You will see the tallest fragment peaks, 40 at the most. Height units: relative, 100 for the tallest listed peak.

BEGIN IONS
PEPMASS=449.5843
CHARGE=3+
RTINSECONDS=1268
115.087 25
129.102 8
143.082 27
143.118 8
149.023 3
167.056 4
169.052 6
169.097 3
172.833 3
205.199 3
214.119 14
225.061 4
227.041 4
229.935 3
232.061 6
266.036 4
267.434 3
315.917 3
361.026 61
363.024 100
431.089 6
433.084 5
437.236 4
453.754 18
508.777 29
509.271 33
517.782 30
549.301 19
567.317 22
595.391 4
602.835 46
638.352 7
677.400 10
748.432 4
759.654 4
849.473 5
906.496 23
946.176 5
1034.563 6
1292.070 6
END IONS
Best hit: AAAVQGTAKVTSSR (0.99)
Elemental formula: C55H99N19O20
Calculated monoisotopic mass: 1345.7314 Da
Explained intensity: 55%
Species: Homo sapiens
Precursor neutral mass: 1345.731 Da
Annotation: 115.087 a2; 143.082 b2; 214.119 b3; 453.754 y9(2+); 508.777 y10-18(2+); 509.271 y10-17(2+); 517.782 y10(2+); 549.301 y5; 567.317 y11(2+); 602.835 y12(2+); 638.352 y13(2+); 677.400 y6; 748.432 y7; 849.473 y8; 906.496 y9; 1034.563 y10

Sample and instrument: The analysed material came from Homo sapiens. MS/MS fragmentation: HCD.